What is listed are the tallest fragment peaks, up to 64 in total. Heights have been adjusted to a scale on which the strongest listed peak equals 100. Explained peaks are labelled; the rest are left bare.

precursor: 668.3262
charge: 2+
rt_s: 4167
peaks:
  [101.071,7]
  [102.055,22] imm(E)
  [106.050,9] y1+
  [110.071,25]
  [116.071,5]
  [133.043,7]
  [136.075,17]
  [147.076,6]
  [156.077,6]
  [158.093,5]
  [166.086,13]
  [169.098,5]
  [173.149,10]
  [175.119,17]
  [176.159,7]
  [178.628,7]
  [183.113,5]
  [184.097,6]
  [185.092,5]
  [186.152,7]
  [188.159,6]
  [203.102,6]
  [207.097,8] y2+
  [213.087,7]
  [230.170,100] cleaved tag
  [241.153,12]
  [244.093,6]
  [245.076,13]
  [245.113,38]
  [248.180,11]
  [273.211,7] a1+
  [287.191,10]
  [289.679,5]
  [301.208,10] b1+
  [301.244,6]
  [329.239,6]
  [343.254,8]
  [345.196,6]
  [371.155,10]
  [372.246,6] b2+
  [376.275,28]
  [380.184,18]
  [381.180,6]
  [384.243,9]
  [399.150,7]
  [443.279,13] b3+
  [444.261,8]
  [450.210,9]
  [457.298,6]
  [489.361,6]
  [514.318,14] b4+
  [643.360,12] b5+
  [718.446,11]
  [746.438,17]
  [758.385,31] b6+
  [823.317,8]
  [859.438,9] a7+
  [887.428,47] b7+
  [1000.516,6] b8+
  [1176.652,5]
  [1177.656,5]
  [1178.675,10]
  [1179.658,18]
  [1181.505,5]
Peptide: [TMT6plex]-AAAAEDEIETS
Probability: 99%
Molecular formula: C52[13C]4H91N12[15N]O24; Calculated mass: 1334.6404 Da; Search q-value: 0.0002

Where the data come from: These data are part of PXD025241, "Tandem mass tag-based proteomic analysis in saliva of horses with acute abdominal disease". In terms of species, the sample is from Equus caballus. Experimental condition: material: saliva; mixed conditions: acute abdominal disease and healthy horses with pooled internal standard. Proteins were digested with trypsin. What were the spectra measured on? Q Exactive Plus.